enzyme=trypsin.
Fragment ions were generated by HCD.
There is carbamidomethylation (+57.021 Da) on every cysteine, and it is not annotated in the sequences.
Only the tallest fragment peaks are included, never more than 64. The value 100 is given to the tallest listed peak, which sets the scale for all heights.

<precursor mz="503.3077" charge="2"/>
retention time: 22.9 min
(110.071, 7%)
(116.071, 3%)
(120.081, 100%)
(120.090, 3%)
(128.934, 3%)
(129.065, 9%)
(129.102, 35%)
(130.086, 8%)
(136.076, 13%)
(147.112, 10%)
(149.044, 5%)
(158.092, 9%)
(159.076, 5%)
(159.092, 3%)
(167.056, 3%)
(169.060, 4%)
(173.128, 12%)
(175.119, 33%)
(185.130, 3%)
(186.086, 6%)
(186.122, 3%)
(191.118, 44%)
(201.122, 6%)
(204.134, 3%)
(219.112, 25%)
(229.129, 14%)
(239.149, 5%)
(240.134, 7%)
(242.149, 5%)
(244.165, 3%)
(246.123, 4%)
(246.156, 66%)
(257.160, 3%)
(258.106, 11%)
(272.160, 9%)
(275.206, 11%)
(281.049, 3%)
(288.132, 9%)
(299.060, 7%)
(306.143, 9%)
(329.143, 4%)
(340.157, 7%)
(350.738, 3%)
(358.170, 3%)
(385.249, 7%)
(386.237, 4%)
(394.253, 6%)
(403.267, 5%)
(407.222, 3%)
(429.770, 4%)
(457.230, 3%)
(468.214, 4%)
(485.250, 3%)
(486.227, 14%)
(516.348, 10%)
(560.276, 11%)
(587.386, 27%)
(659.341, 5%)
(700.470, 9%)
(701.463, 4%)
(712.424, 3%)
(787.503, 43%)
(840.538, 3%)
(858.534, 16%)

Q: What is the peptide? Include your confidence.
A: FASLALQKK
Match confidence: near certain, 99%

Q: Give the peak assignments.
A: 120.081 = immonium F | 191.118 = a2 | 787.503 = y7 | 129.102 = y1-H2O | 587.386 = y5 | 219.112 = b2 | 858.534 = y8 | 173.128 = int SL-CO | 275.206 = y2 | 516.348 = y4 | 147.112 = y1 | 700.470 = y6 | 288.132 = b3-H2O | 272.160 = int ASL | 306.143 = b3 | 130.086 = y1-NH3 | 385.249 = y7-H2O 2+ | 201.122 = int SL | 394.253 = y7 2+ | 242.149 = int LQ | 159.076 = int AS | 403.267 = y3 | 429.770 = y8 2+ | 386.237 = y3-NH3 | 350.738 = y6 2+ | 257.160 = int QK